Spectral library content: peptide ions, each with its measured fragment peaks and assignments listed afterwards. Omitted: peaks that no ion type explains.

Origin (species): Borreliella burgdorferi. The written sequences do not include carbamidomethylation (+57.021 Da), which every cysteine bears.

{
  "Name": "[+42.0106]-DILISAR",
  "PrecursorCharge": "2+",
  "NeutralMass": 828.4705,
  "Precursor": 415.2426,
  "mz_values": [86.097, 112.087, 158.093, 175.119, 243.134, 254.151, 271.130, 272.161, 280.183, 384.214, 428.263, 429.247, 446.273, 542.332, 559.357],
  "intensity_values": [92, 1, 3, 12, 10, 1, 3, 2, 1, 1, 2, 3, 100, 1, 33],
  "assignment": ["immonium L/I", "immonium R-NH3", "y(1)-NH3", "y(1)", "a(2)", "internal-ISA-H2O", "b(2)", "internal-ISA", "y(5)^2+", "b(3)", "y(4)-H2O", "y(4)-NH3", "y(4)", "y(5)-NH3", "y(5)"]
}
Confidence in the match: probable